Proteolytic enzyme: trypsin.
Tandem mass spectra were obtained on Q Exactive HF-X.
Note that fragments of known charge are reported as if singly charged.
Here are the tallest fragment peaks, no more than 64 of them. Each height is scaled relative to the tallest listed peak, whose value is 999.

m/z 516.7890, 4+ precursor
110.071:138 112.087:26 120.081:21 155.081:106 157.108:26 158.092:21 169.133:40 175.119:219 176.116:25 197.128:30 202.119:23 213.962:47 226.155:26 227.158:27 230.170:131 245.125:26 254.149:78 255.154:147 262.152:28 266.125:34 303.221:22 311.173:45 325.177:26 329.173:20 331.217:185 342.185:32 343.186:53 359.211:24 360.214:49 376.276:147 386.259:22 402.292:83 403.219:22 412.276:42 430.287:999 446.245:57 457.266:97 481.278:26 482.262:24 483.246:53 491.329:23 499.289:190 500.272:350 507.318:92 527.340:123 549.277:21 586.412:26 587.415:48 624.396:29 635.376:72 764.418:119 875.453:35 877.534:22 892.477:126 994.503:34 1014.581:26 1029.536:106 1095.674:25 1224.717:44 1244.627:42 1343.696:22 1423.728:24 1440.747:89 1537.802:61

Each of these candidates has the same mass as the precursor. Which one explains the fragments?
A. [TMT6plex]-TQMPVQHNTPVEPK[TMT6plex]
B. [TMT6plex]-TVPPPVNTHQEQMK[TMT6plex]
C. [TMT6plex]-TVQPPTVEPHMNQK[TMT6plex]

Answer: B, [TMT6plex]-TVPPPVNTHQEQMK[TMT6plex]. The number of matched b and y ions is 2 for A, 14 for B and 3 for C.

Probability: 99%
Interpreted peaks:
  110.071 H immonium
  169.133 VP-CO internal
  197.128 VP internal
  230.170 tag ion
  266.125 HQ internal
  303.221 a1
  311.173 PVN internal
  331.217 b1
  376.276 y1
  402.292 a2
  412.276 b2-H2O
  430.287 b2
  507.318 y2
  527.340 b3
  549.277 PVNTH internal
  624.396 b4
  635.376 y3
  764.418 y4
  875.453 y5-NH3
  892.477 y5
  1029.536 y6
  1244.627 y8
  1343.696 y9
  1423.728 y10-NH3
  1440.747 y10
  1537.802 y11